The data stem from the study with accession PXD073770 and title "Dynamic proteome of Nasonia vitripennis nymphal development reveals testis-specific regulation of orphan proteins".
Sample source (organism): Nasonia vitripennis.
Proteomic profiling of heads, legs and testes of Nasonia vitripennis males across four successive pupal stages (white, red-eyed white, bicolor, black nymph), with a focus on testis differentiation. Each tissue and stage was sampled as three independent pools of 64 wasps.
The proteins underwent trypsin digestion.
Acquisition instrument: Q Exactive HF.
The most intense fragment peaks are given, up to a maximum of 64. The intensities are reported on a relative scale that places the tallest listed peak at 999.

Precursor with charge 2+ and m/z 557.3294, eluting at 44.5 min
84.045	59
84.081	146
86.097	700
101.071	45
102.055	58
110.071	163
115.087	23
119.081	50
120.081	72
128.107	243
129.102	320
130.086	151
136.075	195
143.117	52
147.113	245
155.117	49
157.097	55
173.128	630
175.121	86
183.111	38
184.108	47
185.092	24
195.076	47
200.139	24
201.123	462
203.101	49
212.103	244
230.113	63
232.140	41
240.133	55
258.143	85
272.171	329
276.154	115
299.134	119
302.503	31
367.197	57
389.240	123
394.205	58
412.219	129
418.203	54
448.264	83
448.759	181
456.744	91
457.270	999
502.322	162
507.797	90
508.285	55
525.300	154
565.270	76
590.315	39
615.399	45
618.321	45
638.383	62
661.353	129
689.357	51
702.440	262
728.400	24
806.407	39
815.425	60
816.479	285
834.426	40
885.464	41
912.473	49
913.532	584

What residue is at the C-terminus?
Lysine (K).

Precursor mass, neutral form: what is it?
M = (m/z − 1.00728) × 2 = 1112.644 Da.

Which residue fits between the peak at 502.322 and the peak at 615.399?
The step is 113.077; leucine or isoleucine (L/I) has residue mass 113.084 and matches it.

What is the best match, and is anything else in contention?
VTPNSIIIEK (0.99)

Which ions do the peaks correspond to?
{"457.27": "y8 2+", "86.10": "imm. L/I", "173.13": "a2", "913.53": "y8", "201.12": "b2", "129.10": "y1-H2O", "816.48": "y7", "702.44": "y6", "147.11": "y1", "212.10": "int(PN)", "448.76": "y8-NH3 2+", "502.32": "y4", "525.30": "int(PNSII)", "130.09": "y1-NH3", "84.08": "imm. K-NH3", "412.22": "b4", "389.24": "y3", "299.13": "int(PNS)", "276.15": "y2", "507.80": "y9 2+", "258.14": "y2-H2O", "448.26": "y8-H2O 2+", "638.38": "int(PNSIII)", "84.05": "imm. E-H2O", "102.06": "imm. E", "394.21": "b4-H2O", "184.11": "int(PN-CO)", "615.40": "y5", "183.11": "b2-H2O"}

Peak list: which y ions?
y1, y2, y3, y4, y5, y6, y7, y8 and y9.

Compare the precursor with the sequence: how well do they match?
The expected m/z is 557.3293, making the error +0.1 ppm.

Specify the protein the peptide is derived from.
Neuroglian (A0A7M7TAD1), residues 384 to 393 (shared; other genes: 2).